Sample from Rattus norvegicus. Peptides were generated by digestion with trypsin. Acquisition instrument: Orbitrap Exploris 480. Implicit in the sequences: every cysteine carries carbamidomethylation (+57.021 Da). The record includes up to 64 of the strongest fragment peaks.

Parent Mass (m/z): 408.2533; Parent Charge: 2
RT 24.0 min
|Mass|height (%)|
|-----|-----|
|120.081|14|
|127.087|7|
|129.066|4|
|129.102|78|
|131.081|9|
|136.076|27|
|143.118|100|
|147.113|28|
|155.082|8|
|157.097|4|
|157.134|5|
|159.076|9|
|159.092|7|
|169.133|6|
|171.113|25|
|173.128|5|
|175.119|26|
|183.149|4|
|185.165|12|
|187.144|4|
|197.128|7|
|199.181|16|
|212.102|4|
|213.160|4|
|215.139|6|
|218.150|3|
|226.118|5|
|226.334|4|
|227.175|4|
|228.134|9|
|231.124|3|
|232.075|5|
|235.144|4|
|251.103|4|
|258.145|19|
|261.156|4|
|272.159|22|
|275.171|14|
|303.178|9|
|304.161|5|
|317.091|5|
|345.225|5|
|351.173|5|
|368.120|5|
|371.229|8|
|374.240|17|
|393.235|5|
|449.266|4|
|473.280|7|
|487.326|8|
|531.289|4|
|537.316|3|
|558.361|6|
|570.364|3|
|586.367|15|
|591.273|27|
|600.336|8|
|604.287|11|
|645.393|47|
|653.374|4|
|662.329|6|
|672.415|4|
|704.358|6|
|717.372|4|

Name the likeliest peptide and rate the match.
AVSAIVQK
Est. probability: 99%

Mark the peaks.
143.118 a(2), 129.102 y(1)-H2O, 645.393 y(6), 147.113 y(1), 171.113 b(2), 272.159 int(SAI), 258.145 b(3), 374.240 y(3), 275.171 y(2), 371.229 int(VSAI), 487.326 y(4), 558.361 y(5)